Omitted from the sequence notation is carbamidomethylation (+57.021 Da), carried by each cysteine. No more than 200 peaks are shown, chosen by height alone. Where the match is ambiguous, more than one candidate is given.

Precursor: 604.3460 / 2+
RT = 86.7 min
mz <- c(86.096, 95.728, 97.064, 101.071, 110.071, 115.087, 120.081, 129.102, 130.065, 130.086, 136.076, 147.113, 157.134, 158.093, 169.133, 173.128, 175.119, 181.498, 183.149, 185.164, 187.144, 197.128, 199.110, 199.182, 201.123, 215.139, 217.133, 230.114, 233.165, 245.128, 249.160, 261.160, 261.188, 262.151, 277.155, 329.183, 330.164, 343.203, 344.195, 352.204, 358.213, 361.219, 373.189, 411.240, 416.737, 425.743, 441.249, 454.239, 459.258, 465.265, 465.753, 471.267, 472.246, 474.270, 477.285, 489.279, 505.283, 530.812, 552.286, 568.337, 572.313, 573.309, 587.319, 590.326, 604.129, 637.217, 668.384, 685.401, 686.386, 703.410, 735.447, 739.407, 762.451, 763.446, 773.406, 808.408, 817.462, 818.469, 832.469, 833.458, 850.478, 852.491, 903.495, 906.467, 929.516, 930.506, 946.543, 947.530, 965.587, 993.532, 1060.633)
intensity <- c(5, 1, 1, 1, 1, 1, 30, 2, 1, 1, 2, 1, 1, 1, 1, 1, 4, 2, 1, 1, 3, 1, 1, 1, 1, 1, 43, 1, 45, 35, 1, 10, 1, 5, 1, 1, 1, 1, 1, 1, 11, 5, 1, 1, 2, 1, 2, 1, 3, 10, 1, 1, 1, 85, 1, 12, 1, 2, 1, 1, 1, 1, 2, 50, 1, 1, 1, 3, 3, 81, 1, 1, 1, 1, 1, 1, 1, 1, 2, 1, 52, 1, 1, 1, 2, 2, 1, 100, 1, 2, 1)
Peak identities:
ion	m/z
y1	175.119
y2	262.151
y3	361.219
y4	489.279
y5	590.326
y6	703.410
y7	850.478
y7^2	425.743
y8	947.530
y8^2	474.270
y9^2	530.812
b2	261.160
b3	358.213
b4	505.283
b8	946.543
y1-NH3	158.093
y3-NH3	344.195
y4-H2O	471.267
y5-H2O	572.313
y6-H2O	685.401
y6-NH3	686.386
y7-H2O	832.469
y7-NH3	833.458
y7-H2O^2	416.737
y8-NH3	930.506
y8-H2O^2	465.265
y8-NH3^2	465.753
b8-NH3	929.516
a2	233.165
a4	477.285
internal LT-CO	187.144
internal LT-H2O	197.128
internal LT	215.139
internal PF-CO	217.133
internal TQ	230.114
internal PF	245.128
internal TQV	329.183
internal PFLT	459.258
internal PFLTQ	587.319
Imm-L/I	86.096
Imm-Q	101.071
Imm-F	120.081
Proposed sequence: FLPFLTQVSR (confidence 0.99)
PTMs: none
Calculated mass: 1206.6761 Da
Bonds covered: 9 of 9
Order taken from the database: none

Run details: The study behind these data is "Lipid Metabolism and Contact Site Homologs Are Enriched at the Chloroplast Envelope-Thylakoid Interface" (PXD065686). The sample analysed here came from Lathyrus oleraceus. The study asks how lipids move from the chloroplast envelope to the thylakoid membrane, testing for direct membrane contacts. Pea chloroplast membranes were split into inner envelope and thylakoid fractions and then separated on continuous sucrose gradients. Serial gradient fractions were profiled by proteomics to find proteins enriched in an intermediate-density membrane population. Experimental condition: material: chloroplast membrane fraction; extract: sucrose gradient membrane fraction, in-gel tryptic digest. Protease for the digest: trypsin. Analysis was carried out on Orbitrap Eclipse.